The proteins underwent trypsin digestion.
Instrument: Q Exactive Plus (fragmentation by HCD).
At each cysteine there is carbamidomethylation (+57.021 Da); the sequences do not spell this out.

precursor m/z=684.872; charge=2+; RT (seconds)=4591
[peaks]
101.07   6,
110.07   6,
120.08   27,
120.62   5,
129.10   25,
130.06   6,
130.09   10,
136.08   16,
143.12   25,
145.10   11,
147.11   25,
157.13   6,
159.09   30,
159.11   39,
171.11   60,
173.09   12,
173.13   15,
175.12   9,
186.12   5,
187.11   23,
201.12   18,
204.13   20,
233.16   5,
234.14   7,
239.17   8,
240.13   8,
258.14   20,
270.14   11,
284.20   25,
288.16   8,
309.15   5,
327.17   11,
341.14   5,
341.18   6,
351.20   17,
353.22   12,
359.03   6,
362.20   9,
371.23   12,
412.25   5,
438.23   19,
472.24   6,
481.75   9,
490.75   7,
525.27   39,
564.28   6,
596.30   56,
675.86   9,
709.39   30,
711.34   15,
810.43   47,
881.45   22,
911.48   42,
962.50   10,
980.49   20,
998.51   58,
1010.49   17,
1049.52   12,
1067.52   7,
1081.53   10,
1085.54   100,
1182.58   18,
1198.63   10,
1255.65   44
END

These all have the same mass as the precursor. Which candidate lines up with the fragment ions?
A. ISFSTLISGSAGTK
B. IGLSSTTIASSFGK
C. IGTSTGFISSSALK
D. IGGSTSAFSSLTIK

The answer is B.

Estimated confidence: 0.99
Annotation: F immonium = 120.08, y1-H2O = 129.10, y1-NH3 = 130.09, a2 = 143.12, y1 = 147.11, b2 = 171.11, int. LS-CO = 173.13, y2-H2O = 186.12, y2-NH3 = 187.11, int. LS = 201.12, y2 = 204.13, int. GLS-H2O = 240.13, int. GLS = 258.14, int. LSS-H2O = 270.14, b3 = 284.20, int. LSS = 288.16, y3 = 351.20, b4-H2O = 353.22, b4 = 371.23, y4 = 438.23, y5 = 525.27, y6 = 596.30, precursor-H2O++ = 675.86, y7 = 709.39, y8 = 810.43, y9 = 911.48, y10 = 998.51, y11 = 1085.54, y12 = 1198.63, y13 = 1255.65